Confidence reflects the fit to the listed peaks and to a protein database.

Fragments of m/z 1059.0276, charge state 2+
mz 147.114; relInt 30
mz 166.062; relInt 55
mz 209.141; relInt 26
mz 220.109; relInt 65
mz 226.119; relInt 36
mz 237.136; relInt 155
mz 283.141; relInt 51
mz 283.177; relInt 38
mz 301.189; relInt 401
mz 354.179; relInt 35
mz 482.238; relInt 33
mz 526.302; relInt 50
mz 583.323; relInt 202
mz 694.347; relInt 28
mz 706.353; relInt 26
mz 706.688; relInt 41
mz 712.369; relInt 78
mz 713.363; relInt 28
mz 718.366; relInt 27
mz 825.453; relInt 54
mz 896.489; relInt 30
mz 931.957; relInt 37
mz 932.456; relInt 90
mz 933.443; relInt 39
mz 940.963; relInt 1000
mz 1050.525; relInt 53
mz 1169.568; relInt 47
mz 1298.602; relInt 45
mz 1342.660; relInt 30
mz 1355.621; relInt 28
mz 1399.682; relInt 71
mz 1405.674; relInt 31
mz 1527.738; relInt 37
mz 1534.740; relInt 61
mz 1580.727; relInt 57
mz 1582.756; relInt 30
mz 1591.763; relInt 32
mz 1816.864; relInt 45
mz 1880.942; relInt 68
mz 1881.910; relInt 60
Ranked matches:
1. VHPGAGAQGGSNSTALEGPQPGK (high)
Calculated mass: 2116.0297 Da | Error: +5.1 ppm | Explained intensity: 84% | Bonds covered: 11 of 22 | Source protein: Visual system homeobox 1 (VSX1, Q9NZR4) | Residues: 339-361 | Observed mass: 2116.041 Da
Ion assignments: 147.114 = y1 | 209.141 = a2 | 226.119 = int PQ | 237.136 = b2 | 283.141 = int GPQ | 283.177 = y3-H2O | 301.189 = y3 | 354.179 = int PGAGA | 482.238 = int PGAGAQ | 526.302 = y5 | 583.323 = y6 | 694.347 = y7-H2O | 712.369 = y7 | 718.366 = b8 | 825.453 = y8 | 896.489 = y9 | 931.957 = y21-H2O 2+ | 932.456 = y21-NH3 2+ | 940.963 = y21 2+ | 1050.525 = prec-NH3 2+ | 1342.660 = y14 | 1399.682 = y15 | 1405.674 = b16 | 1527.738 = y16 | 1534.740 = b17 | 1591.763 = b18 | 1816.864 = b20 | 1880.942 = y21

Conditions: Organism(s): Homo sapiens. Digestion of the proteins employed trypsin. Acquired with HCD fragmentation.